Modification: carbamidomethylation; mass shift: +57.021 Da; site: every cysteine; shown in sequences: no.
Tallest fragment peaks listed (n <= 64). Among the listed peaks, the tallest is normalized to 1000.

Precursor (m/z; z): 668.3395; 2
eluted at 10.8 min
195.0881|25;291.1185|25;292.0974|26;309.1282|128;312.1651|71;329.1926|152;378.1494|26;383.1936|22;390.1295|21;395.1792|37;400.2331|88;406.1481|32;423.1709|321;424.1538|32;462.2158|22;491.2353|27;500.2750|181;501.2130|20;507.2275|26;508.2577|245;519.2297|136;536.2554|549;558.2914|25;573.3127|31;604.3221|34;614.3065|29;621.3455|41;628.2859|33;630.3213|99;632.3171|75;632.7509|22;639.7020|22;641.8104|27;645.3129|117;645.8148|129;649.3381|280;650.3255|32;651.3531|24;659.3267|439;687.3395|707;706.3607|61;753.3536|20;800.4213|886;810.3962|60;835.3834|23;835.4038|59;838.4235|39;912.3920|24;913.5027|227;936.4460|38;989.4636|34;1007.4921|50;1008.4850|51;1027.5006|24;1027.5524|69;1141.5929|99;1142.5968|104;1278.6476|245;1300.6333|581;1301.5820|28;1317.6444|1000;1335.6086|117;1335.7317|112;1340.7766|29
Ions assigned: y3 (329.19) | y4 (400.23) | y6 (630.32) | y7 (687.34) | y8 (800.42) | y9 (913.50) | y10 (1027.55) | y11 (1141.59) | y12 (1278.65) | b2 (195.09) | b3 (309.13) | b4 (423.17) | b5 (536.26) | b6 (649.34) | b7 (706.36) | b8 (835.40) | b9 (936.45) | b10 (1007.49) | y3-NH3 (312.17) | b3-H2O (291.12) | b4-NH3 (406.15) | b5-NH3 (519.23) | b6-NH3 (632.32) | b10-H2O (989.46) | a4 (395.18) | a5 (508.26) | a6 (621.35) | prec-H2O^2+ (659.33) | y11 iso1 (1142.60)
Top hit: GHNNILGETAPGR - 0.99
Mods: none | Chemical formula: C55H90N20O19 | Monoisotopic mass: 1334.6691 Da | Error: -3.5 ppm | Share of listed intensity explained: 64% | Protein match: Redoxin domain protein (Amuc_0260, B2UMF4) | Protein's organism: Akkermansia muciniphila | Neutral mass: 1334.664 Da | Order not fixed by the main ion series: P11-R13

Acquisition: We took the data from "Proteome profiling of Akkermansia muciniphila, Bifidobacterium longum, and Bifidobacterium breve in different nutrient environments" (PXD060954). Sample source (organism): Akkermansia muciniphila ATCC BAA-835. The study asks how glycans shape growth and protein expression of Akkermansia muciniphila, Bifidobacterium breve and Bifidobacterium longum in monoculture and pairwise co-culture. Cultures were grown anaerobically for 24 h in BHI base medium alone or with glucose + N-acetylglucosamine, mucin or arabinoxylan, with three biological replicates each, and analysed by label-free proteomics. The sample was digested using trypsin. The instrument used was timsTOF Pro.